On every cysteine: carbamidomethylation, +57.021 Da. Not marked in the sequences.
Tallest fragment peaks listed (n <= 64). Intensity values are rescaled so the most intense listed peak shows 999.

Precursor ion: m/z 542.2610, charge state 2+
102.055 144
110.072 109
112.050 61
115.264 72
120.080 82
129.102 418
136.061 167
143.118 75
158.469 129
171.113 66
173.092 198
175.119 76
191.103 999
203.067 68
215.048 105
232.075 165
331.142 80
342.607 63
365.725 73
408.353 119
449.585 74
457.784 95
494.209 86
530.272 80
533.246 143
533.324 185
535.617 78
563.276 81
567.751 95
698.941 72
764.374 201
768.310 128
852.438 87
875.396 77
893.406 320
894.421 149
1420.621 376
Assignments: E immonium = 102.055, F immonium = 120.080, y2-H2O = 173.092, y2 = 191.103, b2 = 232.075, b3 = 331.142, b7 = 764.374, y8 = 852.438
Top hit: ACVKGTFETA
Conf.: very likely
Modified residues: only the fixed ones
Molecular formula: C46H74N12O16S
Share of listed intensity explained: 35%
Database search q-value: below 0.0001
Protein: Isoaspartyl dipeptidase (iadA, P39377)
Protein positions: 381-390
Observed mass: 1082.507 Da

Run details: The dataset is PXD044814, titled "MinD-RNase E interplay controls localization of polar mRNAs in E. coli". Organism of origin: Escherichia coli. For digestion, trypsin was used. Data acquired on Q Exactive Plus. Fragment m/z values are singly charged equivalents where a charge could be assigned, and as recorded otherwise.